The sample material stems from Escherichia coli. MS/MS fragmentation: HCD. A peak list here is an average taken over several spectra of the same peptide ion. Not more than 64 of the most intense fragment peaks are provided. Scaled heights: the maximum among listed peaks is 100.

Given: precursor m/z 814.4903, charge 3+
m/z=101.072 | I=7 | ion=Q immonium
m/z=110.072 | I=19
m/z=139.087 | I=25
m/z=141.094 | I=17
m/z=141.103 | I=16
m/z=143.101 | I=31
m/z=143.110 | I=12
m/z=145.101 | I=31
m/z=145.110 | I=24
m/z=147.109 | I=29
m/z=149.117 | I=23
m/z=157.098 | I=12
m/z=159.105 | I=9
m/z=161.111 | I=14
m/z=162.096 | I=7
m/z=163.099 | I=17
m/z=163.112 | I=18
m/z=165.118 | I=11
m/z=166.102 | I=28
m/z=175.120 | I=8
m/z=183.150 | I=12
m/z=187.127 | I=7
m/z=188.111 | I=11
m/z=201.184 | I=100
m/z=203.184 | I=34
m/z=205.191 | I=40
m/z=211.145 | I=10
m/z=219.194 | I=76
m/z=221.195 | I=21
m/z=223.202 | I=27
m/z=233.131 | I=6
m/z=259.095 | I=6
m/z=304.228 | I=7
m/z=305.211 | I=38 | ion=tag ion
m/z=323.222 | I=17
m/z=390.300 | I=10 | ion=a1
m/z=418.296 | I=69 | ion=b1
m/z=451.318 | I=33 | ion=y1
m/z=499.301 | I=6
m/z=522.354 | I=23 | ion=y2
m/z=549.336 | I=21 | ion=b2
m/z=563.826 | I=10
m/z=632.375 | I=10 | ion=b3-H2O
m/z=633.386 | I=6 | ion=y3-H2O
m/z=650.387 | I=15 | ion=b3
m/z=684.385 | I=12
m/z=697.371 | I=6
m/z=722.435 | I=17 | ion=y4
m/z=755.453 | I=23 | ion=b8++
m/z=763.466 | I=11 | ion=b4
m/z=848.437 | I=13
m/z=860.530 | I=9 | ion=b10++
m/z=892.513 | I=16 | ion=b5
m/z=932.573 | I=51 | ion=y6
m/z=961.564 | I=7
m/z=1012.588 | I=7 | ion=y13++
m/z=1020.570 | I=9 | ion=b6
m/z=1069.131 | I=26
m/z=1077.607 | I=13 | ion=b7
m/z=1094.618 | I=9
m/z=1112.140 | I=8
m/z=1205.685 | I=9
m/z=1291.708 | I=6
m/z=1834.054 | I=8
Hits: {"(itraq8)-LMTLEQGK(itraq8)PLAEAK(itraq8)": "99%"}
Molecular formula: C88[13C]21H189N26[15N]3O30S
Matched intensity: 32%
Backbone bonds with an ion: 11 of 13
Taxon: Escherichia coli